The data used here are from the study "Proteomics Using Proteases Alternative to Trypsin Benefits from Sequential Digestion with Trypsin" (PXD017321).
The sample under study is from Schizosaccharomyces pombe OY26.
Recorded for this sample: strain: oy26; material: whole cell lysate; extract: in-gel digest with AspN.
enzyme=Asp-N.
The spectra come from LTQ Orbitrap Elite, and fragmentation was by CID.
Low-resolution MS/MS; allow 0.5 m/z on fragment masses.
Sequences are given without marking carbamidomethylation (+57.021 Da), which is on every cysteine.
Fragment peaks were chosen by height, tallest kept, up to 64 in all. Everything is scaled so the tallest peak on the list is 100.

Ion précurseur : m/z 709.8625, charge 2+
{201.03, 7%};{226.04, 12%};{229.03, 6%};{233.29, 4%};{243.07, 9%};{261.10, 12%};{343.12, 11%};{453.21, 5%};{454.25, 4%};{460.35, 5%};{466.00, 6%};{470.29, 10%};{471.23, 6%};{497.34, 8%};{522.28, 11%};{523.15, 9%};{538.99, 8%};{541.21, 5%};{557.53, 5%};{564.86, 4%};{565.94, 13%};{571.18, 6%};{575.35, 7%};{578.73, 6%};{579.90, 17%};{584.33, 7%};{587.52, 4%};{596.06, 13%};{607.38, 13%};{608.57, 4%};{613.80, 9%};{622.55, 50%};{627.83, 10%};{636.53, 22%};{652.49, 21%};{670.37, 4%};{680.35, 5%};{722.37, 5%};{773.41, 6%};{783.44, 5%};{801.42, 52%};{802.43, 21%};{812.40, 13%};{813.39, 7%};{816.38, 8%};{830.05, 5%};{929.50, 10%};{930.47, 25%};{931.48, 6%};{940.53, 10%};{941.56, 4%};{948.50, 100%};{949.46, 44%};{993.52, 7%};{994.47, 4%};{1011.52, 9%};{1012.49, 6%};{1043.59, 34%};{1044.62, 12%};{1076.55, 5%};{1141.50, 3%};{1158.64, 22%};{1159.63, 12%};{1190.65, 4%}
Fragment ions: 948.50 y8, 949.46 y8 13C, 930.47 y8-H2O, 636.53 b11++, 1158.64 b10, 652.49 y11++, 579.90 b10++, 607.38 y5, 812.40 b7, 596.06 y10++, 1159.63 b10 13C, 261.10 y2, 343.12 b3, 940.53 b8, 1011.52 b9, 243.07 y2-H2O, 538.99 y9++, 993.52 b9-H2O, 813.39 b7 13C, 1012.49 b9 13C, 229.03 b2, 680.35 b6-NH3, 453.21 b4-H2O, 1076.55 y9, 722.37 y6, 608.57 y5 13C, 1190.65 y10, 941.56 b8 13C, 1141.50 b10-NH3
Plausible peptides:
  DINKPEDKAFIE [0.99]
PTMs: none
Mass error: +1.1 ppm
Cleavages seen: 10 of 11
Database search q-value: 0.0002
Source protein: Elongation factor 1-gamma (tef3, P40921)
Position in protein: 377-388
Organism: Schizosaccharomyces pombe